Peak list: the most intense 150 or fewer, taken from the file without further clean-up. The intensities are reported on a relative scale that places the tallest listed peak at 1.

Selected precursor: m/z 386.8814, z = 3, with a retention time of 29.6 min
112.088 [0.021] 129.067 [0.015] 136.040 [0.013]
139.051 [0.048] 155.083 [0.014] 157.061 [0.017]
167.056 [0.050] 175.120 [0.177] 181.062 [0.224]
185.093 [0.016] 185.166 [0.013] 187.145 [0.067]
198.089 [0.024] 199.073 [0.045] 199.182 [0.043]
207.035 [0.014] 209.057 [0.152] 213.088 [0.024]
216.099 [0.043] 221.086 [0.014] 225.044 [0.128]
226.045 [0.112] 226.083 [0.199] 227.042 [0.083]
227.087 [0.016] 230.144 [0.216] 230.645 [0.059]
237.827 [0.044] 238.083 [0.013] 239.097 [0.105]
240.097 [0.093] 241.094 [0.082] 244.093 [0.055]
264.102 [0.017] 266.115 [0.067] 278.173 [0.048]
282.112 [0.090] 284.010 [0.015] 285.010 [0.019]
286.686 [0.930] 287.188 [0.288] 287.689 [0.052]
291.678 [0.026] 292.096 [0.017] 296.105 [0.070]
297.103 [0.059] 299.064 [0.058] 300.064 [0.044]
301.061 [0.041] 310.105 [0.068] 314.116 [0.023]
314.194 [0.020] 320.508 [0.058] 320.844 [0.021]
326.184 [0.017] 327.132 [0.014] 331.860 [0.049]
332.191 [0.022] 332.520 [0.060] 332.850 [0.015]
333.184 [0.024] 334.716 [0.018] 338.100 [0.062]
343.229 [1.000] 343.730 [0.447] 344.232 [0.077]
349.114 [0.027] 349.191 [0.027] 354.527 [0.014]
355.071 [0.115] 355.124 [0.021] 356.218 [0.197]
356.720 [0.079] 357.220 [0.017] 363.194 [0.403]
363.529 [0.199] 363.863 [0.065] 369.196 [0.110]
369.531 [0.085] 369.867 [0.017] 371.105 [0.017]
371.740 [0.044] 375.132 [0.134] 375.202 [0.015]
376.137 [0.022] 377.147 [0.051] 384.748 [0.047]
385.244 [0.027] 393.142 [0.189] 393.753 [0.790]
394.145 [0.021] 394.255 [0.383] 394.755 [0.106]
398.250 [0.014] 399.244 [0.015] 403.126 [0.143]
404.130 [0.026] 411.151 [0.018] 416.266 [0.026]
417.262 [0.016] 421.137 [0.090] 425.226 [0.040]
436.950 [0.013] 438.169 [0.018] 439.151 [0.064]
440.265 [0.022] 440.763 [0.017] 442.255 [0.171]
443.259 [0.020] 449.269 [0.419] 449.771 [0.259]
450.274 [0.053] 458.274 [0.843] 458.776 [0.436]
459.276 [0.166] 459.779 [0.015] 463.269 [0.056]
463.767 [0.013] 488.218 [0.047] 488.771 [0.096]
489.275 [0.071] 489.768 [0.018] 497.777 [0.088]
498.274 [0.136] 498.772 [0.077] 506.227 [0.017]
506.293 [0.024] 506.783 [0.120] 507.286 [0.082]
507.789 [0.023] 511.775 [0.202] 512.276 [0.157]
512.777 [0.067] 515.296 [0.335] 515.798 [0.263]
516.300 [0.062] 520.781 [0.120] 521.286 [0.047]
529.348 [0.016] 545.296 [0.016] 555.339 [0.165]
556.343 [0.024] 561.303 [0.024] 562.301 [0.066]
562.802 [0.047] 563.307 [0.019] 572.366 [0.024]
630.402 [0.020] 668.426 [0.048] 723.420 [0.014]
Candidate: ENETLIQRR (very strong, 99%)
Chemical formula: C47H83N17O17 | Precursor mass error: +6.1 ppm | Share of listed intensity explained: 58% | From protein: Parafibromin (CDC73, Q6P1J9) | Location: 400-408 | Organism: Homo sapiens | Neutral mass: 1157.622 Da
Marked peaks: 343.229 -> y5++, 286.686 -> y4++, 458.274 -> y7++, 393.753 -> y6++, 343.730 -> y5++ M+1, 458.776 -> y7++ M+1, 449.269 -> y7-H2O++, 394.255 -> y6++ M+1, 515.296 -> y8++, 287.188 -> y4++ M+1, 515.798 -> y8++ M+1, 449.771 -> y7-H2O++ M+1, 230.144 -> y3++, 226.083 -> b2-H2O, 175.120 -> y1, 442.255 -> y3-NH3, 459.276 -> y7++ M+2, 555.339 -> y4-NH3, 506.783 -> y8-NH3++, 394.755 -> y6++ M+2, 507.286 -> y8-NH3++ M+1, 344.232 -> y5++ M+2, 516.300 -> y8++ M+2, 230.645 -> y3++ M+1, 244.093 -> b2, 450.274 -> y7-H2O++ M+2, 287.689 -> y4++ M+2, 278.173 -> y4-NH3++, 668.426 -> y5-NH3, 384.748 -> y6-H2O++, 216.099 -> a2, 385.244 -> y6-NH3++, 572.366 -> y4, 506.293 -> y8-H2O++, 556.343 -> y4-NH3 M+1, 507.789 -> y8-NH3++ M+2, 112.088 -> imm. R-NH3, 355.124 -> b3-H2O, 443.259 -> y3-NH3 M+1, 314.194 -> y2-NH3, 334.716 -> y5-NH3++, 227.087 -> b2-H2O M+1, 459.779 -> y7++ M+3

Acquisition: Sample organism: Homo sapiens. Peptides were produced with trypsin as the protease. Fragmented by HCD.